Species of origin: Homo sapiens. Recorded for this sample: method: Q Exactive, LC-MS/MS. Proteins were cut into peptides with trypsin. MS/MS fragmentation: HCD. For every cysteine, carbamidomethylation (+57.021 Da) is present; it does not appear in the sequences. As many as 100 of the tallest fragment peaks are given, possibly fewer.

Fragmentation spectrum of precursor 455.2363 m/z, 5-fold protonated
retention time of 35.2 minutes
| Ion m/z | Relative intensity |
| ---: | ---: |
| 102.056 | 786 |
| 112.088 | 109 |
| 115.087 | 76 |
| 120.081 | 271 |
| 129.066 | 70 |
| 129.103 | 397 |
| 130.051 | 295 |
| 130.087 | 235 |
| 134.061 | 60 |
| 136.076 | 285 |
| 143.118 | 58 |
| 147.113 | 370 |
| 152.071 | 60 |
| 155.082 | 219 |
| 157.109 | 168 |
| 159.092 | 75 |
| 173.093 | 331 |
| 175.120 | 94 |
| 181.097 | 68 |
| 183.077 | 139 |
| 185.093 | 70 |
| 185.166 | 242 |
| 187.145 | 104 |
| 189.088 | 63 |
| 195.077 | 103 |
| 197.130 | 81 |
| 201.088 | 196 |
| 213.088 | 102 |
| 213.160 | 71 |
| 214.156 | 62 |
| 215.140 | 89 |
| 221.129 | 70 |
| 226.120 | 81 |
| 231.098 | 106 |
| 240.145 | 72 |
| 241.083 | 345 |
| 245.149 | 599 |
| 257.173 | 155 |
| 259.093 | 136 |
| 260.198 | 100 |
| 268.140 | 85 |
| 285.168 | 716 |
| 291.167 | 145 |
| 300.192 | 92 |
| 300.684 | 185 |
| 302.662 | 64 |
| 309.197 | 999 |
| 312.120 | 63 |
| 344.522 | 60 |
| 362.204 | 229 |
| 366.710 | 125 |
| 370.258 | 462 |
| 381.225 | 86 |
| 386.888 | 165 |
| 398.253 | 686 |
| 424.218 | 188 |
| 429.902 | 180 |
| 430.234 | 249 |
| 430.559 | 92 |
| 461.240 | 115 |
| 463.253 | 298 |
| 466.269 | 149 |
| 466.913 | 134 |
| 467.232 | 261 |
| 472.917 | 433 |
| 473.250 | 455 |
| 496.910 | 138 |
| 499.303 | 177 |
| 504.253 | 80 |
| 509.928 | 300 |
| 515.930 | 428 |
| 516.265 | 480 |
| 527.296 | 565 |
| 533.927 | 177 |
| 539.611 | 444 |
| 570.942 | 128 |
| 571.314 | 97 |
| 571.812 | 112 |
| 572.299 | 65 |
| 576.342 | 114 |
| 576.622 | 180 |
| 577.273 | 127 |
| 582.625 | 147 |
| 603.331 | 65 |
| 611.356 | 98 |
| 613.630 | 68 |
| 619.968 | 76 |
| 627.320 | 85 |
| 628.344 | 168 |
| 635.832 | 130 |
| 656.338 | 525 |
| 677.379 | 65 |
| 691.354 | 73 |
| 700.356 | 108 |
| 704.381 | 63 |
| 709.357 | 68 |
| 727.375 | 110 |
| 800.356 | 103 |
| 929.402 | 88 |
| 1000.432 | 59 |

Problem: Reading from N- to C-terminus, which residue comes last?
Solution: Lysine, K.

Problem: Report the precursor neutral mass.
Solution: 2271.145 Da, which is the difference m/z − 1.00728 multiplied by 5.

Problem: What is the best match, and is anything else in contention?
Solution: {"RQLEEAEEEAQRAN[Deamidated]ASRRK": "90%", "RQLEEAEEEAQ[Deamidated]RANASRRK": "5%"}
The doubt is over which residue is modified.

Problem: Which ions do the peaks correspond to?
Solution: y5^2 at 309.197 | immonium E at 102.056 | b2 at 285.168 | b3 at 398.253 | b4 at 527.296 | b5 at 656.338 | y13^3 isotope at 516.265 | a3 at 370.258 | y12^3 isotope at 473.250 | y14^3 at 539.611 | y12^3 at 472.917 | y13^3 at 515.930 | y1-H2O at 129.103 | y1 at 147.113 | y11^3 isotope at 430.234 | y1-NH3 at 130.087 | y5-NH3^2 at 300.684 | y11^3 at 429.902 | a4 at 499.303 | a5 at 628.344 | y10^3 at 386.888 | a2 at 257.173 | y15^3 at 582.625 | y11-NH3^2 at 635.832 | y6^2 at 366.710 | y10-NH3^2 isotope at 571.812 | b6 at 727.375 | immonium R-NH3 at 112.088 | y12-NH3^2 at 700.356 | y10-NH3^2 at 571.314 | y5-H2O^2 at 300.192 | b3-NH3 at 381.225 | b2-NH3 at 268.140 | b18^3 at 709.357

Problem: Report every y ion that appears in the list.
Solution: y1, y5, y6, y10, y11, y12, y13, y14 and y15.